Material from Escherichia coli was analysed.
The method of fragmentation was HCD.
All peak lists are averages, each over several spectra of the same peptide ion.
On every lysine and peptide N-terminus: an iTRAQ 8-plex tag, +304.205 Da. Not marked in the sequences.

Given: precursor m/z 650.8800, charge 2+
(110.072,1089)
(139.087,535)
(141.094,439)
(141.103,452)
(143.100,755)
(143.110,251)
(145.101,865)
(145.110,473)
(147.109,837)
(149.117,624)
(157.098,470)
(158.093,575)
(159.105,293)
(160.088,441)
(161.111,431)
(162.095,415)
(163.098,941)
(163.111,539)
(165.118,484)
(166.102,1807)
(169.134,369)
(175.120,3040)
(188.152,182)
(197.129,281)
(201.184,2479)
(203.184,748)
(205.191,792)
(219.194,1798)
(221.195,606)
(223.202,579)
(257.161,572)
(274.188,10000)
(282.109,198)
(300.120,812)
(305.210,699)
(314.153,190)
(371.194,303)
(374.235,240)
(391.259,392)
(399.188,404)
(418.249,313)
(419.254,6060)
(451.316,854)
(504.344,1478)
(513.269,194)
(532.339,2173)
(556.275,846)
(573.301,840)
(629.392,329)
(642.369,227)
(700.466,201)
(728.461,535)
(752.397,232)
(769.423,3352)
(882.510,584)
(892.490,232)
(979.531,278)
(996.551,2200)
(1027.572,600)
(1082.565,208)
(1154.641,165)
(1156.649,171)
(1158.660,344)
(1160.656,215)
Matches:
1. NIPVPSDVR [firm, 99%]
Modified residues: only the fixed ones
Formula: C50[13C]7H97N16[15N]O17
Intensity explained: 58%
Cleavages seen: 6 of 8
Organism: Escherichia coli
Residues whose order the peaks leave open: P5-D7
Fragment ions:
(110.072,1089) "unknown"
(139.087,535) "unknown"
(141.094,439) "unknown"
(141.103,452) "unknown"
(143.100,755) "unknown"
(143.110,251) "unknown"
(145.101,865) "unknown"
(145.110,473) "unknown"
(147.109,837) "unknown"
(149.117,624) "unknown"
(157.098,470) "unknown"
(158.093,575) "y1-NH3"
(159.105,293) "unknown"
(160.088,441) "unknown"
(161.111,431) "unknown"
(162.095,415) "unknown"
(163.098,941) "unknown"
(163.111,539) "unknown"
(165.118,484) "unknown"
(166.102,1807) "unknown"
(169.134,369) "internal PV-CO"
(175.120,3040) "y1"
(188.152,182) "unknown"
(197.129,281) "internal PV"
(201.184,2479) "unknown"
(203.184,748) "unknown"
(205.191,792) "unknown"
(219.194,1798) "unknown"
(221.195,606) "unknown"
(223.202,579) "unknown"
(257.161,572) "y2-NH3"
(274.188,10000) "y2"
(282.109,198) "internal PSD-H2O"
(300.120,812) "internal PSD"
(305.210,699) "whole tag"
(314.153,190) "unknown"
(371.194,303) "unknown"
(374.235,240) "unknown"
(391.259,392) "a1"
(399.188,404) "internal VPSD"
(418.249,313) "unknown"
(419.254,6060) "b1"
(451.316,854) "unknown"
(504.344,1478) "a2"
(513.269,194) "unknown"
(532.339,2173) "b2"
(556.275,846) "y5-NH3"
(573.301,840) "y5"
(629.392,329) "b3"
(642.369,227) "precursor-NH3²⁺"
(700.466,201) "a4"
(728.461,535) "b4"
(752.397,232) "y7-NH3"
(769.423,3352) "y7"
(882.510,584) "y8"
(892.490,232) "unknown"
(979.531,278) "unknown"
(996.551,2200) "unknown"
(1027.572,600) "b7"
(1082.565,208) "unknown"
(1154.641,165) "unknown"
(1156.649,171) "unknown"
(1158.660,344) "unknown"
(1160.656,215) "unknown"